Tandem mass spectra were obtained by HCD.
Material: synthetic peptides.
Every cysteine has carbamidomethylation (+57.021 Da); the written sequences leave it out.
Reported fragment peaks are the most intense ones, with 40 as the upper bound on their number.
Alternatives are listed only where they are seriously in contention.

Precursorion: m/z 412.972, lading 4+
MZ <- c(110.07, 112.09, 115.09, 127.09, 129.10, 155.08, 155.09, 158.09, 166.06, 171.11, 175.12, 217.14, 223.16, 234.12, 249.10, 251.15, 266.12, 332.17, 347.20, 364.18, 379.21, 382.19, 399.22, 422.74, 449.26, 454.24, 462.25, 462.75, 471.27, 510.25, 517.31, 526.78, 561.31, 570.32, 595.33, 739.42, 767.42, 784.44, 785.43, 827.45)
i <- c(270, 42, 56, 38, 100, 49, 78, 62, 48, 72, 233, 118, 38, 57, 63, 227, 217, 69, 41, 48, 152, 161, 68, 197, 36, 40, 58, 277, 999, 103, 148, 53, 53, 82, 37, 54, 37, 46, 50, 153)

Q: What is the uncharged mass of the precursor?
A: By the relation M = (m/z − 1.00728) × 4, M is 1647.859 Da.

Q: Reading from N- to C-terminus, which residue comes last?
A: Arginine (R).

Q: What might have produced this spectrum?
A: MLHQPTPGNRGLTAR
Match probability: 0.99
Other candidates: n/a

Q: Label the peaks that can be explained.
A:
175.12,y1
347.20,y3
517.31,y5
422.74,y8 2+
471.27,y9 2+
570.32,y11 2+
382.19,b3
510.25,b4
158.09,y1-NH3
827.45,y8-NH3
462.75,y9-NH3 2+
561.31,y11-H2O 2+
364.18,b3-H2O
217.14,a2
127.09,int. PG-CO
155.08,int. PG
171.11,int. GL
223.16,int. LH-CO
251.15,int. LH
266.12,int. HQ
379.21,int. LHQ
595.33,int. PGNRGL
110.07,imm. H
112.09,imm. R-NH3

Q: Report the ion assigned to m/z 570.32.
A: The identity of the m/z 570.32 peak is y11 2+: the last 11 residues (PTPGNRGLTAR), charge 2+.

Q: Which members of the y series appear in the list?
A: y1, y3, y5, y8, y9 and y11.

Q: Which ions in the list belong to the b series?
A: b3 and b4.